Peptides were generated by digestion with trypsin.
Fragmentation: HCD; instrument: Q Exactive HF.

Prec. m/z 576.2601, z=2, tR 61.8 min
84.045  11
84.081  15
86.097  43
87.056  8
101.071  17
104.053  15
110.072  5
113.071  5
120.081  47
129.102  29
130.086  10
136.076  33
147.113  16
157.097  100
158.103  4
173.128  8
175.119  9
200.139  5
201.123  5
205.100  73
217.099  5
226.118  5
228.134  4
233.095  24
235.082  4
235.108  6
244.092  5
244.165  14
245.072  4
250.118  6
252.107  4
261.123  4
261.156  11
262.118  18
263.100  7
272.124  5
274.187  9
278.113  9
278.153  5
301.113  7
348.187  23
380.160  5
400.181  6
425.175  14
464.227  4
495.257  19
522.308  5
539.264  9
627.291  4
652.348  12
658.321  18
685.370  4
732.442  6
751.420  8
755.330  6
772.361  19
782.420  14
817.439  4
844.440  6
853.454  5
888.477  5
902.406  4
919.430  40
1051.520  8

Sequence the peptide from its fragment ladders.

The precursor is at m/z 576.2601, its charge is 2+, and its neutral mass is 1150.506 Da.

Reading the y ions from the C-terminus, with water plus a proton (19.018) as the start:
y1 147.113: +128.095 = K
y2 261.156: +114.043 = N
y3 348.187: +87.031 = S
y4 495.257: +147.070 = F
y5 658.321: +163.064 = Y
y6 772.361: +114.040 = N
y7 919.430: +147.069 = F
From the final y ion to the whole peptide (MH+): 232.08 = a gap that may be M + T (this step gives no order)

Series: b; read from: N-terminus; start: a proton (1.007):
b2 233.095: +232.088 = a gap that may be M + T (this step gives no order)
b3 380.160: +147.065 = F

These steps get as far as [232.088 Da]FNYFSNK, leaving the gaps open.

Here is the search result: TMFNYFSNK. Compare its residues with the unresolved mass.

- TM: calculated 232.088, observed 232.088
The whole peptide comes to 1150.512 Da, against 1150.506 measured.

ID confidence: 0.99
Peak identities: 84.081 (imm. K-NH3) | 87.056 (imm. N) | 104.053 (imm. M) | 120.081 (imm. F) | 129.102 (y1-H2O) | 130.086 (y1-NH3) | 136.076 (imm. Y) | 147.113 (y1) | 205.100 (a2) | 217.099 (int FS-H2O) | 233.095 (b2) | 235.108 (int FS) | 250.118 (int NY-CO) | 261.156 (y2) | 262.118 (int FN) | 278.113 (int NY) | 348.187 (y3) | 380.160 (b3) | 495.257 (y4) | 658.321 (y5) | 755.330 (y6-NH3) | 772.361 (y6) | 902.406 (y7-NH3) | 919.430 (y7)